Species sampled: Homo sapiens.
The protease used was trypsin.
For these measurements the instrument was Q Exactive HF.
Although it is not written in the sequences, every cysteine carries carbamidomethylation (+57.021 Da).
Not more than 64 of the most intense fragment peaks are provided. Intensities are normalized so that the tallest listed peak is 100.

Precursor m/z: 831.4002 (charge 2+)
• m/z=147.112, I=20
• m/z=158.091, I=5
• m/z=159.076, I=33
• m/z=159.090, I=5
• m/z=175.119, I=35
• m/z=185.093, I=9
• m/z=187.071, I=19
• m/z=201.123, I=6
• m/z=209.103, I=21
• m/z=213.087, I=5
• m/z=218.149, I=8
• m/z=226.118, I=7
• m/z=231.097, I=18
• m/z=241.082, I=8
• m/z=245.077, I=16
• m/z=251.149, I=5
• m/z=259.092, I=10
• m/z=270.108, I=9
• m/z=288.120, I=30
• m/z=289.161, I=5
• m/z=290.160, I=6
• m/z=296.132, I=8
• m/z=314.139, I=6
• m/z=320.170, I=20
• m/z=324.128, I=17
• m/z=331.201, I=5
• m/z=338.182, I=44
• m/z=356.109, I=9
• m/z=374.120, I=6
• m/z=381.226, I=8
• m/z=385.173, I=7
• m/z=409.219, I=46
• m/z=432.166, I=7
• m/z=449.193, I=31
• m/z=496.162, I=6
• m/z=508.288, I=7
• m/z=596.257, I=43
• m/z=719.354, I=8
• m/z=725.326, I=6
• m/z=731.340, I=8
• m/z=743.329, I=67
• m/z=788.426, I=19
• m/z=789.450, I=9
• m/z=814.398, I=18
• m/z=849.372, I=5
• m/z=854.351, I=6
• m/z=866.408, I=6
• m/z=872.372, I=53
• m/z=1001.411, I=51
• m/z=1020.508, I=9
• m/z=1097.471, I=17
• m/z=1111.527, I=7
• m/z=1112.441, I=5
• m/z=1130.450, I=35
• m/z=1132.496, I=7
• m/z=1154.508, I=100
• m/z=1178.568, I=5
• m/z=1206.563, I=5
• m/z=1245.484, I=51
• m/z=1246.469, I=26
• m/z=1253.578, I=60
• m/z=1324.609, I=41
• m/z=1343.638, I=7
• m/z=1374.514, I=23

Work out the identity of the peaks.
158.091 = y1-NH3 | 175.119 = y1 | 201.123 = b2 | 320.170 = b3-H2O | 338.182 = b3 | 381.226 = a4 | 409.219 = b4 | 508.288 = b5 | 719.354 = y6 | 731.340 = y13++ | 1154.508 = y10 | 1253.578 = y11 | 1324.609 = y12

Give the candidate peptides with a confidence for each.
LSHAVGCAFAACLER, secure, 99%

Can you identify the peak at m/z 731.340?
Peak m/z 731.340 -> y13++: the last 13 residues (HAVGCAFAACLER), charge 2+.